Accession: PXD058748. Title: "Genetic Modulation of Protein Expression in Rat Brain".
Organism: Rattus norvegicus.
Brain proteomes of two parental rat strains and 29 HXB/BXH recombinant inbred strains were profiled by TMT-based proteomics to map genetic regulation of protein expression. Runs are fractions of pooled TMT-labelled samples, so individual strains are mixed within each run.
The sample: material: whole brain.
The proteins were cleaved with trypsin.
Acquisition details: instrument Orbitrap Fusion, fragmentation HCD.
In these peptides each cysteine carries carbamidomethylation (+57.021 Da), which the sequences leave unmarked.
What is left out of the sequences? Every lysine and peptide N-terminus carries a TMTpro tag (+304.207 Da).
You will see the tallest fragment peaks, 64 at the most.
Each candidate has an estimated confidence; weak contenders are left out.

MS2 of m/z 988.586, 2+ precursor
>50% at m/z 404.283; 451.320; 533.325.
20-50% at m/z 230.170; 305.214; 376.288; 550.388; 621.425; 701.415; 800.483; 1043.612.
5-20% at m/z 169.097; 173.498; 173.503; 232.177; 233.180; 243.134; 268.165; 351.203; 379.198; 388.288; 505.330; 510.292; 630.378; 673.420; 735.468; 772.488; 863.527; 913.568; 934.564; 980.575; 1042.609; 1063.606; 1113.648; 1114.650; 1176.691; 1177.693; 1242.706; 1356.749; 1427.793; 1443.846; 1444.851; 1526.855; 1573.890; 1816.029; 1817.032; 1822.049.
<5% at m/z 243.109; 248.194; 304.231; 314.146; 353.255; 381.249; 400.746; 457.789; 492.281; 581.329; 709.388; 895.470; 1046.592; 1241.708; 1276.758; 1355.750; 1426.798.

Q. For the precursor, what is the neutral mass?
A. Using (m/z − 1.00728) × 2, the mass is 1975.157 Da.

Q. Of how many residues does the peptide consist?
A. Number of residues: 13.

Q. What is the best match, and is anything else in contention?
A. VEPAVIEAQNAVK 0.99

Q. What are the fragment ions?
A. internal PA = 169.097; internal QN = 243.109; internal IE = 243.134; internal PAV = 268.165; intact tag = 305.214; internal AQN = 314.146; a1 = 376.288; internal PAVI = 381.249; b1 = 404.283; y1 = 451.320; a2 = 505.330; internal PAVIE = 510.292; b2 = 533.325; y2 = 550.388; internal PAVIEA = 581.329; y3 = 621.425; b3 = 630.378; a4 = 673.420; b4 = 701.415; y4 = 735.468; a5 = 772.488; b5 = 800.483; y5 = 863.527; b6 = 913.568; y6 = 934.564; b7 = 1042.609; b7 iso1 = 1043.612; y7 = 1063.606; b8 = 1113.648; b8 iso1 = 1114.650; y8 = 1176.691; b9 = 1241.708; b10 = 1355.750; b10 iso1 = 1356.749; y11 = 1443.846